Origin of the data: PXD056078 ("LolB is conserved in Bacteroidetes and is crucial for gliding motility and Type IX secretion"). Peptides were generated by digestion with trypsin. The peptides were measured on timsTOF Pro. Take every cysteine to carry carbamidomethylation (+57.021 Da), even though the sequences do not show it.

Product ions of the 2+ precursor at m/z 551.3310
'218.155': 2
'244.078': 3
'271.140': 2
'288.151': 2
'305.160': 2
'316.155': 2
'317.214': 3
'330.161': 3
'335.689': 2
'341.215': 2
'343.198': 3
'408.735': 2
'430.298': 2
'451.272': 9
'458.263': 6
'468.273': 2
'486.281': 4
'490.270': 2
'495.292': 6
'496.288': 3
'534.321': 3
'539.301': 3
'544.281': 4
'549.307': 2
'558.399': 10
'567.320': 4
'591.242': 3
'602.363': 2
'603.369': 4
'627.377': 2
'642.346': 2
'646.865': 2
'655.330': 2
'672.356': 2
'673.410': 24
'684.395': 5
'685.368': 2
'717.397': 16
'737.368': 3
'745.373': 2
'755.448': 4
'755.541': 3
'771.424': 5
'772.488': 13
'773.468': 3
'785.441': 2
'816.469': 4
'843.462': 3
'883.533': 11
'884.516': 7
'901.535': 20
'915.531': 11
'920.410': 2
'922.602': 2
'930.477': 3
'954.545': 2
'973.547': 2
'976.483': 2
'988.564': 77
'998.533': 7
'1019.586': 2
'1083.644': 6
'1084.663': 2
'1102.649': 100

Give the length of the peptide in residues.
A total of 10 residues.

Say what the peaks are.
y3+ (317.214), b3+ (330.161), VDK internal (343.198), y4+ (430.298), y8++ (451.272), y9-NH3++ (486.281), y5+ (558.399), b6-NH3+ (655.330), b6+ (672.356), y7+ (772.488), b7+ (785.441), y8-H2O+ (883.533), b8+ (884.516), y8+ (901.535), y9+ (988.564)

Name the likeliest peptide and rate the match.
ISEVDKIVAK
Reliability: probable

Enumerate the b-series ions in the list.
b3, b6, b7 and b8.

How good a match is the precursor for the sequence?
Calc. m/z 551.3293, error +3.0 ppm.

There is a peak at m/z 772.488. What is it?
The ion observed at m/z 772.488 is y7+. It represents the last 7 residues (VDKIVAK), charge 1+.

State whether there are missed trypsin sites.
Missed cleavages: 1; C-terminal to K6.